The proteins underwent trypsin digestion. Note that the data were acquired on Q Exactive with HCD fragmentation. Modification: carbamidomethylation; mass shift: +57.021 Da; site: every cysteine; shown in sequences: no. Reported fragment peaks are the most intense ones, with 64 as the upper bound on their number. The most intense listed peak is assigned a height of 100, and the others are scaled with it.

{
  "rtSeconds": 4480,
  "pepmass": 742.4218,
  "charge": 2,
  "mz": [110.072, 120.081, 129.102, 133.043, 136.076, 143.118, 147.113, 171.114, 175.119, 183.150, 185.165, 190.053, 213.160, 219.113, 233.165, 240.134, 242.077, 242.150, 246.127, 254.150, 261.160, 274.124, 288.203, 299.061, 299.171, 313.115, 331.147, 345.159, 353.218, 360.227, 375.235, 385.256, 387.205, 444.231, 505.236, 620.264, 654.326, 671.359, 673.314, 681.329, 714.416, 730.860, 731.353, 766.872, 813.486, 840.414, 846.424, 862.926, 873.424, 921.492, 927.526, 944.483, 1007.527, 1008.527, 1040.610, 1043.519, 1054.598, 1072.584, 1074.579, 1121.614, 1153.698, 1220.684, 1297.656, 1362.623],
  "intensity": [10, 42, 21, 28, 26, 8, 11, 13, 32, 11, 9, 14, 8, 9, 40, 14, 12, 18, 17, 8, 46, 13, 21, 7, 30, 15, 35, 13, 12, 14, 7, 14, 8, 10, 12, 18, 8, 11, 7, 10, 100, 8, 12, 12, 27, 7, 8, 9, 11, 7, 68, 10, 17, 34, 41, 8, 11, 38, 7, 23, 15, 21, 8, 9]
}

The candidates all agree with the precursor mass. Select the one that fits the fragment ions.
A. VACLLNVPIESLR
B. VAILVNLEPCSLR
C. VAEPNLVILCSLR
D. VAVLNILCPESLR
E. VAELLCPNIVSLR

A (VACLLNVPIESLR).

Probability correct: 99%
Marked peaks:
* 175.12 = y1
* 288.20 = y2
* 375.24 = y3
* 714.42 = y6
* 813.49 = y7
* 927.53 = y8
* 1040.61 = y9
* 1153.70 = y10
* 171.11 = b2
* 331.15 = b3
* 444.23 = b4
* 671.36 = b6
* 654.33 = b6-NH3
* 143.12 = a2
* 345.16 = int. ACL
* 387.21 = int. CLL
* 133.04 = Imm-C(cam)